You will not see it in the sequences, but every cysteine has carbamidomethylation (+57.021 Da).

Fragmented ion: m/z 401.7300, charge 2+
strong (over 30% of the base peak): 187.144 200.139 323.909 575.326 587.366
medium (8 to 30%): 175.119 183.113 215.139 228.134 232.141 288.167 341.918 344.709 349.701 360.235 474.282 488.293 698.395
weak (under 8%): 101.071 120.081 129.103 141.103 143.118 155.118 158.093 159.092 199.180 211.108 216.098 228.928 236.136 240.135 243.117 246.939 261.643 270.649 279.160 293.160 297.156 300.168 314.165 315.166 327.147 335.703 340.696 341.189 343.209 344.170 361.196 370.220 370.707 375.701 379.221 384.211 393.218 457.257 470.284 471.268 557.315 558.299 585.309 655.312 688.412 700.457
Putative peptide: NLSQKGR (confidence 99%)
Chemical formula: C32H59N13O11
Error: -0.3 ppm
Stretches of unproven order: none
Assigned peaks: 575.326 y5, 200.139 a2, 488.293 y4, 288.167 y5²⁺, 175.119 y1, 360.235 y3, 228.134 b2, 344.709 y6²⁺, 232.141 y2, 558.299 y5-NH3, 393.218 precursor-NH3²⁺, 688.412 y6, 557.315 y5-H2O, 471.268 y4-NH3, 211.108 b2-NH3, 335.703 y6-H2O²⁺, 216.098 int SQ, 236.136 y4-NH3²⁺, 101.071 imm(Q), 470.284 y4-H2O, 343.209 y3-NH3, 297.156 b3-H2O, 158.093 y1-NH3, 279.160 y5-H2O²⁺, 315.166 b3

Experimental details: Sample details: run type: standard. For these spectra the fragmentation method was HCD. The sample consists of synthetic peptides.